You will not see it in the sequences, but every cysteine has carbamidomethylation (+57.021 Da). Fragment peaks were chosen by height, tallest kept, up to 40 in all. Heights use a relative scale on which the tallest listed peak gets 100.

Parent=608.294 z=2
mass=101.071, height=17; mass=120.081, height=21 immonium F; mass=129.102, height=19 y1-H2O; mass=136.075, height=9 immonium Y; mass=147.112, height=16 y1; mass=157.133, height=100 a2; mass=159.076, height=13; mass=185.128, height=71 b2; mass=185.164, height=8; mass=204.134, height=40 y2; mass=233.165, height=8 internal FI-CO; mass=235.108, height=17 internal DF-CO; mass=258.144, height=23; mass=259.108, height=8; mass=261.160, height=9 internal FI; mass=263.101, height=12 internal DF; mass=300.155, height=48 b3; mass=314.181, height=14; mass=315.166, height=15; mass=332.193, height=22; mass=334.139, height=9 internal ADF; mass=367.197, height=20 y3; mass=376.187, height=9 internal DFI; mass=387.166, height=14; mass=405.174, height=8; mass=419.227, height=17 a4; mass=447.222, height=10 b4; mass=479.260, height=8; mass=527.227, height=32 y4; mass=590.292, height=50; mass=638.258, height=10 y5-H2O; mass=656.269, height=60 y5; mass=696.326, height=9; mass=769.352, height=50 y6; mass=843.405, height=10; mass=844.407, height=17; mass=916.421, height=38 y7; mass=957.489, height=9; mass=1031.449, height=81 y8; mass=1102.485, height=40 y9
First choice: LADFIECYGK
ID confidence: fairly high, 90%
Mods: only the fixed ones
Chemical formula: C55H82N12O17S
Theoretical neutral mass: 1214.5642 Da
Matched intensity: 75%
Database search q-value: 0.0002
From protein: Flavin-containing monooxygenase (MARPO_0122s0026, A0A2R6W9R8)
Protein's organism: Marchantia polymorpha

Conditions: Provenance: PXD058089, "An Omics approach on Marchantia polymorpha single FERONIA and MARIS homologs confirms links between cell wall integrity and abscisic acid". The specimen is from Marchantia polymorpha. Enzyme: trypsin. MS2 spectra: HCD, acquired on Q Exactive Plus.